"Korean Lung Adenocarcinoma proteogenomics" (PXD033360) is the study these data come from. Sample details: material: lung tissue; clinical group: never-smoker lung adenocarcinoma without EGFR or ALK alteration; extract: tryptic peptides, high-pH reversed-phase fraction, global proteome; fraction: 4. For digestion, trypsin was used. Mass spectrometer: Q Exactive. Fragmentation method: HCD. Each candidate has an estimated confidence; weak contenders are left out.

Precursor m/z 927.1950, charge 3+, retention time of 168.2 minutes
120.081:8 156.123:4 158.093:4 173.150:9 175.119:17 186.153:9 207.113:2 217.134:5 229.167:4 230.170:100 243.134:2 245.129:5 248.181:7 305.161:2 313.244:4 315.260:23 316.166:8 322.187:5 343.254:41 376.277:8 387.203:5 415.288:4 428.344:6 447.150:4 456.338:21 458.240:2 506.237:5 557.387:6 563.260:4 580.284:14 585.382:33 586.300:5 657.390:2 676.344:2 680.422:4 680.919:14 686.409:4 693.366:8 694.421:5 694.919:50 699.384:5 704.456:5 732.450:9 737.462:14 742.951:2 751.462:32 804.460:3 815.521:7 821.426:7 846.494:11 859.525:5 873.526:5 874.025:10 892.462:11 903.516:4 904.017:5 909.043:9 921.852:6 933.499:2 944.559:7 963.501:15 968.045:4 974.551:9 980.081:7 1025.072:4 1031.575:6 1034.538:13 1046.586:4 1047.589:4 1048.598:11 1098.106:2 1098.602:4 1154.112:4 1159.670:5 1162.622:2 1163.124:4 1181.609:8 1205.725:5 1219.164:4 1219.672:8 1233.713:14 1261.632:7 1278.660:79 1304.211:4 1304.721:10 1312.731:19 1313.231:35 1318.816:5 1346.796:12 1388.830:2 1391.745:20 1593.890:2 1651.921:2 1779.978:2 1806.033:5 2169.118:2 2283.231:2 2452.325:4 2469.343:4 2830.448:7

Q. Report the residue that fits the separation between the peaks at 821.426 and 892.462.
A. The match is alanine (A): gap 71.036, residue mass 71.037.

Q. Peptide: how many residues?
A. Its length is 21 residues.

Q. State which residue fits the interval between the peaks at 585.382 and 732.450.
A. The residue mass of phenylalanine (F) is 147.068, which matches the gap of 147.068.

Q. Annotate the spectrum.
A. y1 +R at 175.119, y2 +F at 322.187, y5 +GNS at 580.284, y6 +I at 693.366, y7 +Q at 821.426, y8 +A at 892.462, y9 +A at 963.501, y10 +A at 1034.538, y11 +F at 1181.609, y12 +P at 1278.660, y13 +L at 1391.745, y15 +GK[TMT6plex] at 1806.033, y15(2+) at 903.516, y18(2+) +FNQ at 1098.106, y19(2+) +E at 1162.622, y20(2+) +L at 1219.164, b1 +[TMT6plex]-L at 343.254, b2 +L at 456.338, b3 +E at 585.382, b4 +F at 732.450, b5 +N at 846.494, b6 +Q at 974.551, b7 +G at 1031.575, b8 +K[TMT6plex] at 1388.830, b8(2+) at 694.919, b9(2+) +L at 751.462, b11(2+) +PF at 873.526, b12(2+) +A at 909.043, b13(2+) +A at 944.559, b14(2+) +A at 980.081, y1-NH3 at 158.093, y2-NH3 at 305.161, y4-NH3 at 506.237, y5-NH3 at 563.260, y6-NH3 at 676.344, y12-NH3 at 1261.632, y19-NH3(2+) at 1154.112, b8-NH3(2+) at 686.409, b9-NH3(2+) at 742.951, a1 at 315.260, a2 at 428.344, a3 at 557.387, a4 at 704.456, internal-PF-CO at 217.134, internal-LE at 243.134, internal-PF at 245.129, internal-PFA at 316.166, internal-PFAA at 387.203, internal-GK[TMT6plex] at 415.288, internal-PFAAA at 458.240, internal-PFAAAQ at 586.300, internal-NQGK[TMT6plex] at 657.390, Imm-F at 120.081, tag ion at 230.170, y15(2+) M+1 at 904.017, y18(2+) M+1 at 1098.602, y19(2+) M+1 at 1163.124, y20(2+) M+1 at 1219.672

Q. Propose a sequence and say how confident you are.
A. [TMT6plex]-LLEFNQGK[TMT6plex]LPFAAAQIGNSFR [99%]

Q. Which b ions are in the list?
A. b1, b2, b3, b4, b5, b6, b7, b8, b9, b11, b12, b13 and b14.

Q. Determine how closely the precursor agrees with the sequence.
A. Calculation gives m/z 927.1935, hence an error of +1.6 ppm.